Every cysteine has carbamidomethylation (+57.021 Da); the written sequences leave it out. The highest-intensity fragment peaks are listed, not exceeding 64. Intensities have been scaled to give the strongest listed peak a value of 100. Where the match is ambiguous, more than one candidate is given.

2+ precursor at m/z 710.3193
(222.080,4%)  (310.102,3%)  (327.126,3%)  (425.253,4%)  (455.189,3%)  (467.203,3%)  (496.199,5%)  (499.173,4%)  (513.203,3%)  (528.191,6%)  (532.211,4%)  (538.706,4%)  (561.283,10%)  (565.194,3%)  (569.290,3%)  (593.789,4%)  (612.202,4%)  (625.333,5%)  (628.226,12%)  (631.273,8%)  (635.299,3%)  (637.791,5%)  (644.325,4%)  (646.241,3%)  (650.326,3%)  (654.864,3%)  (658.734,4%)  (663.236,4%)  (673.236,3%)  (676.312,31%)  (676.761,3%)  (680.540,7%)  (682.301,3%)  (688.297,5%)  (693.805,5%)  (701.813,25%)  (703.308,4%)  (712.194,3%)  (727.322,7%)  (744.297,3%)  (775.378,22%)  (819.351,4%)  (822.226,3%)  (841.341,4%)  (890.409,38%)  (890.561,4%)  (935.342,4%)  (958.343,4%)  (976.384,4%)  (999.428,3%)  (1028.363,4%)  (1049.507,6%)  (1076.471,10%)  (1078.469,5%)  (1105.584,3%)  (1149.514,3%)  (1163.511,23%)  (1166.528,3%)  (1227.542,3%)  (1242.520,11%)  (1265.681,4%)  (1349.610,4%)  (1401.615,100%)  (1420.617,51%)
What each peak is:
561.28	y_5
676.31	y_6 +D
775.38	y_7 +V
890.41	y_8 +D
1076.47	y_9 +W
1163.51	y_10 +S
327.13	b_3-NH3
513.20	b_4-NH3
628.23	b_5-NH3
841.34	b_7-H2O
701.81	prec-NH3²⁺
Suggested sequence: QQSWDVDEEGVK
How sure: 99%
Chemical formula: C60H90N16O24
Monoisotopic mass: 1418.6314 Da
Residues the ladder does not order: E8-K12

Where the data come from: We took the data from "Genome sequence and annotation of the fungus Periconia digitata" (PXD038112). Sample species: Periconia digitata. Recorded for this sample: strain: Y3 (CNCM I-4278); material: mycelium. Proteolysis: trypsin. Measurements were performed with timsTOF Pro as the instrument.